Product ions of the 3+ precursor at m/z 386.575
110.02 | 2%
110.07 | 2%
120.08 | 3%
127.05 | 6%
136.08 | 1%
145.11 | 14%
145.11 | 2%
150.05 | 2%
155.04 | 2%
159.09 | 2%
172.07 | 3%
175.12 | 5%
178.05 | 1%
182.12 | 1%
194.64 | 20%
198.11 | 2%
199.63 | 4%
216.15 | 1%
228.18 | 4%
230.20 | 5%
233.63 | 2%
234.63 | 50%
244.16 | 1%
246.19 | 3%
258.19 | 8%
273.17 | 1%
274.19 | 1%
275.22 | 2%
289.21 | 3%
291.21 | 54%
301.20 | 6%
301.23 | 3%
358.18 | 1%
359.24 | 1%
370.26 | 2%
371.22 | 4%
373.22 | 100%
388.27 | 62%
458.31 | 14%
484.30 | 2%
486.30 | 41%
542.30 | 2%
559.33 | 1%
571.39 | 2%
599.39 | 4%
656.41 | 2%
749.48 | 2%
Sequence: [iTRAQ4plex]-LDLLGNPK[iTRAQ4plex]
Estimated probability: 99%
Modified residues: an iTRAQ 4-plex tag on the N-terminus and an iTRAQ 4-plex tag on K8; Elemental formula: C47[13C]6H92N12[15N]2O14; Neutral mass: 1156.703 Da; Residues whose order the peaks leave open: none
Ion assignments:
145.11	tag ion
172.07	int GN
194.64	y2 2+
230.20	a1
258.19	b1
274.19	y1-NH3
291.21	y1
370.26	y2-H2O
373.22	b2
388.27	y2
458.31	a3
484.30	y3-H2O
486.30	b3
542.30	y4-NH3
559.33	y4
571.39	a4
599.39	b4
656.41	b5

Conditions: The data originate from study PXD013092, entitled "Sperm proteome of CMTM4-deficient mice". Material from Mus musculus was analysed. The sample: material: sperm; itraq mix: Cmtm4 knockout and wild type. The enzyme used for digestion was trypsin. For these measurements the instrument was Q Exactive.